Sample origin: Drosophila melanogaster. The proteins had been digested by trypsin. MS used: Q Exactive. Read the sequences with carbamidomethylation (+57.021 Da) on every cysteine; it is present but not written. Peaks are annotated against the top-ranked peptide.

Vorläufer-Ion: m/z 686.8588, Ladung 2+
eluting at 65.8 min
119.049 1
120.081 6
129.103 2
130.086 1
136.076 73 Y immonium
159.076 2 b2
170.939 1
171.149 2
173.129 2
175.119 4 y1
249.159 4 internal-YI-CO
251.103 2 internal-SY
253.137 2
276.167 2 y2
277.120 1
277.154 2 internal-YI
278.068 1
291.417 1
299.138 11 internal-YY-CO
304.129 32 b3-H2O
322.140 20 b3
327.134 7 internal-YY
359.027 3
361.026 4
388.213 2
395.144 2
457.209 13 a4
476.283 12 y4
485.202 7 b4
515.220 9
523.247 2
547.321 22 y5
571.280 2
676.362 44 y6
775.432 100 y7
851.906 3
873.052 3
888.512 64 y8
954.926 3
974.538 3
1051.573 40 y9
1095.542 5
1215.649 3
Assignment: ASYYIVEASLTR
Reliability: 99%
Formula: C62H97N15O20
Theoretical neutral mass: 1371.7034 Da
Share of listed intensity explained: 88%
Bonds covered: 9 of 11
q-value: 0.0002
Neutral mass: 1371.703 Da
Stretches of unproven order: A1-S2, S9-L10